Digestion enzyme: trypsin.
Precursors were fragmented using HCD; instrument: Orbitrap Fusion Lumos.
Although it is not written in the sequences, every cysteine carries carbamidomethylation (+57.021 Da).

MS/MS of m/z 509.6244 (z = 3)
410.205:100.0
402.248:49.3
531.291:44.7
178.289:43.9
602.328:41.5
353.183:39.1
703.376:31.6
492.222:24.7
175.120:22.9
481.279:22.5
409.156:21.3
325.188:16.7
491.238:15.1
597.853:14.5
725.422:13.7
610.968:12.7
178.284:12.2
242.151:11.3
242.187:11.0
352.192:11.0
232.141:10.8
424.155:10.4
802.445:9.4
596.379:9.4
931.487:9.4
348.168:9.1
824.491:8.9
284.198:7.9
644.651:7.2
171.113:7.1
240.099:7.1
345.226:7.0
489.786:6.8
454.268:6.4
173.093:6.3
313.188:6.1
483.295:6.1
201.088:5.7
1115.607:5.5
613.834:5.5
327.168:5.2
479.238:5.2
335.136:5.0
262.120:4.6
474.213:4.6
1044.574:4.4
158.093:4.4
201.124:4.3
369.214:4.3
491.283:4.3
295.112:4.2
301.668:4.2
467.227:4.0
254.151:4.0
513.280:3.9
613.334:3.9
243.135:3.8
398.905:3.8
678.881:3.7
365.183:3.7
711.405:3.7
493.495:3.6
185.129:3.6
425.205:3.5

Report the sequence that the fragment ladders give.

For precursor m/z 509.6244 and charge 3+: neutral mass 1525.851 Da.

The y-ion series, read from the C-terminus, with a start of 19.018 (water plus a proton):
y1 175.120: +156.102 = R
y2 232.141: +57.021 = G
y3 345.226: +113.085 = L/I
y4 402.248: +57.022 = G
y5 531.291: +129.043 = E
y6 602.328: +71.037 = A
y7 703.376: +101.048 = T
y8 802.445: +99.069 = V
y9 931.487: +129.042 = E
y10 1044.574: +113.087 = L/I
y11 1115.607: +71.033 = A
MH+ exceeds the last y ion by 411.25, corresponding to an unassigned stretch

b series | from N-terminus | start H+ (1.007):
b2 171.113: +170.106 = possibly A + V, or G + L/I
b3 284.198: +113.085 = L/I
b5 483.295: +199.097 = possibly A + Q
b6 596.379: +113.084 = L/I
b7 725.422: +129.043 = E
b8 824.491: +99.069 = V

Given the precursor mass, the b ion at 284.198 and the y ion at 1115.607 break bonds that are 128.06 apart: Q

Reading, N- to C-terminus: [170.106]LQALEVTAEGLGR (unresolved stretches are given as masses). Each L may be isoleucine.

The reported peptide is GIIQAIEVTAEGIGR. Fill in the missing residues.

The gap of 170.106 is GI, calculated 170.106.
Peptide mass: 1525.846 Da (calculated).

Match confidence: 99%
Assigned peaks: y1-NH3 (158.093), b2 (171.113), int. TA (173.093), y1 (175.120), int. AI (185.129), int. AE (201.088), int. VT (201.124), y2 (232.141), int. IQ (242.151), int. IE (243.135), b3 (284.198), y6++ (301.668), int. IQA (313.188), y3 (345.226), y7++ (352.192), y4 (402.248), b5 (483.295), y5-H2O (513.280), y5 (531.291), b6 (596.379), y6 (602.328), y12-H2O++ (613.334), y12-H2O++ M+1 (613.834), y13++ (678.881), y7 (703.376), b7 (725.422), y8 (802.445), b8 (824.491), y9 (931.487), y10 (1044.574), y11 (1115.607)